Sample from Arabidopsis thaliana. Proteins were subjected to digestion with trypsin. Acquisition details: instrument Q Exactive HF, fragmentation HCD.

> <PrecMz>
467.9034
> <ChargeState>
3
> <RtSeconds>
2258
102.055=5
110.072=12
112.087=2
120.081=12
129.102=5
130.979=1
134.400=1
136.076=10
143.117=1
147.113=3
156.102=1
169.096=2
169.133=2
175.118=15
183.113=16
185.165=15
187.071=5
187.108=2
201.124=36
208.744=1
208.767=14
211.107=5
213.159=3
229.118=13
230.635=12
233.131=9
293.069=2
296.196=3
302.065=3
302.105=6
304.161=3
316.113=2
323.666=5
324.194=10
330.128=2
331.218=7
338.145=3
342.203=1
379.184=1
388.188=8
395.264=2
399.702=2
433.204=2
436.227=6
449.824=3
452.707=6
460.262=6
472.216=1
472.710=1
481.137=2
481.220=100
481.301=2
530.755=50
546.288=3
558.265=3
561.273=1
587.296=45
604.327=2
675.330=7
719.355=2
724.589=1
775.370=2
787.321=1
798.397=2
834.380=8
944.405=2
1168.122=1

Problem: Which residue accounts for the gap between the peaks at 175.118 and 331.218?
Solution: gap=156.100; residue=arginine (R); residue mass=156.101

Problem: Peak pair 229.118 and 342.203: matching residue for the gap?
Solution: It works out to 113.085, which fits leucine or isoleucine (L/I) (residue mass 113.084).

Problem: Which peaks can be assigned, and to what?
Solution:
175.118 y1
331.218 y2
460.262 y3
230.635 y3++
323.666 y5++
775.370 y6
388.188 y6++
452.707 y7++
481.220 y8++
530.755 y9++
587.296 y10++
229.118 b2
342.203 b3
558.265 y4-NH3
379.184 y6-H2O++
944.405 y8-NH3
472.216 y8-H2O++
472.710 y8-NH3++
211.107 b2-H2O
324.194 b3-H2O
102.055 a1
201.124 a2
185.165 int(VL-CO)
187.071 int(GE)
213.159 int(VL)
316.113 int(GEE)
330.128 int(EEA)
112.087 imm R-NH3

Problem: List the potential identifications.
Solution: EVLVGEEADERR
Probability correct: 0.99

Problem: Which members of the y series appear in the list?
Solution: y1, y2, y3, y5, y6, y7, y8, y9 and y10.

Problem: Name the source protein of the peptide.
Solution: UDP-glycosyltransferase 73B3 (UGT73B3, Q8W491), residues 438 to 449; the same sequence is also encoded elsewhere (other genes: 4).